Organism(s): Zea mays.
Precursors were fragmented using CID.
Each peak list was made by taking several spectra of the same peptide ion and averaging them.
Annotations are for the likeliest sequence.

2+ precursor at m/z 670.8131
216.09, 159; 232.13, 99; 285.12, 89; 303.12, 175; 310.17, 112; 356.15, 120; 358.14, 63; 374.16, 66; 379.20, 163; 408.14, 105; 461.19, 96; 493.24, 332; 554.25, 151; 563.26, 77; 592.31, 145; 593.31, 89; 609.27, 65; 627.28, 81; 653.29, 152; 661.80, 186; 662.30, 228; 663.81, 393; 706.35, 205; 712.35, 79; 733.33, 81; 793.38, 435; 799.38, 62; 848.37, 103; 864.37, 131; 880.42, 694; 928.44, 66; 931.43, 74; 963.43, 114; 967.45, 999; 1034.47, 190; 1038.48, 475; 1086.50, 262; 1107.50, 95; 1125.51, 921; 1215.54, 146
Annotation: 216.09 [b2], 232.13 [y2], 285.12 [b3-H2O], 303.12 [b3], 356.15 [b4-H2O], 374.16 [b4], 379.20 [y3], 461.19 [b5], 493.24 [y4], 554.25 [y11-H2O++], 563.26 [y11++], 592.31 [y5], 593.31 [y5 M+1], 627.28 [y12++], 661.80 [p-H2O++], 662.30 [p-H2O++ M+1], 706.35 [y6], 793.38 [y7], 848.37 [b9], 880.42 [y8], 967.45 [y9], 1038.48 [y10], 1107.50 [y11-H2O], 1125.51 [y11]
Best candidate: SQSASSSNVNFGR, 99%
Monoisotopic mass: 1339.6117 Da
Bonds covered: 11 of 12
From protein: Protein Iojap, chloroplastic (Ij, Q41822)
Protein's organism: Zea mays